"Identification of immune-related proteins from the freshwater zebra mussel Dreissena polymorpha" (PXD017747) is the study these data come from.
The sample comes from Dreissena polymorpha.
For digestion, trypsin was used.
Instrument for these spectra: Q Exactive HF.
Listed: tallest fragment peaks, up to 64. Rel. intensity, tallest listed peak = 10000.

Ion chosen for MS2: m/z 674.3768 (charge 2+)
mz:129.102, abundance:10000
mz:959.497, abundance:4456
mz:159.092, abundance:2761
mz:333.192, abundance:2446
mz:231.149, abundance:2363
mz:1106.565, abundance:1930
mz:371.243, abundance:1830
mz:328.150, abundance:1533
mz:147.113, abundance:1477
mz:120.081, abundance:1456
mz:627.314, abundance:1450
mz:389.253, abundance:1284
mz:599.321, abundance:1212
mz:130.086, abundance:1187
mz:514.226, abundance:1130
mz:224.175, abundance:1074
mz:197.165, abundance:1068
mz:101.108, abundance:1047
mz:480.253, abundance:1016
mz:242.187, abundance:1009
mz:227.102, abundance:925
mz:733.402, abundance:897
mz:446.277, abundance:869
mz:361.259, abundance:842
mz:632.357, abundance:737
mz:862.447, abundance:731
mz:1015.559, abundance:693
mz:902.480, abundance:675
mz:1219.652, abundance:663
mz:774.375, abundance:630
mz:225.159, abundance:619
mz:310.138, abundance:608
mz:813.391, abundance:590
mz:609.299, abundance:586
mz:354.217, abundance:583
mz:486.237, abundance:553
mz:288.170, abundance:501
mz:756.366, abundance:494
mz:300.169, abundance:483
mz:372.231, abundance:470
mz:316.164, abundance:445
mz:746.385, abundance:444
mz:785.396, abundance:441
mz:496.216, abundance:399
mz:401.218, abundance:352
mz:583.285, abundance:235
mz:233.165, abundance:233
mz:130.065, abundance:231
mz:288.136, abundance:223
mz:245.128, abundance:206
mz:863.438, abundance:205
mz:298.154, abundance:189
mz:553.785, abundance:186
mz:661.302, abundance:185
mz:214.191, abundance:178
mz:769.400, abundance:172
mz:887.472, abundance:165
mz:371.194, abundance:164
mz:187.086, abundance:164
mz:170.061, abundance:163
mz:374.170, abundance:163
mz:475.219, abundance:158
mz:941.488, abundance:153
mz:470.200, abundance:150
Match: KLFPETWLWK
Confidence: 0.99
PTMs: none; Chemical formula: C69H98N14O14; Cleavages seen: 9 of 9; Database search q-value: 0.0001; Residues the ladder does not order: none
Identified fragments: 147.113 [y1]; 333.192 [y2]; 446.277 [y3]; 632.357 [y4]; 733.402 [y5]; 862.447 [y6]; 959.497 [y7]; 480.253 [y7²⁺]; 1106.565 [y8]; 553.785 [y8²⁺]; 1219.652 [y9]; 242.187 [b2]; 389.253 [b3]; 902.480 [b7]; 1015.559 [b8]; 129.102 [y1-H2O]; 130.086 [y1-NH3]; 316.164 [y2-NH3]; 941.488 [y7-H2O]; 224.175 [b2-H2O]; 225.159 [b2-NH3]; 371.243 [b3-H2O]; 372.231 [b3-NH3]; 101.108 [a1]; 214.191 [a2]; 361.259 [a3]; 227.102 [int. PE]; 245.128 [int. FP]; 288.136 [int. TW]; 300.169 [int. WL]; 310.138 [int. PET-H2O]; 328.150 [int. PET]; 374.170 [int. FPE]; 401.218 [int. TWL]; 475.219 [int. FPET]; 514.226 [int. PETW]; 627.314 [int. PETWL]; 813.391 [int. PETWLW]; 120.081 [immonium F]; 159.092 [immonium W]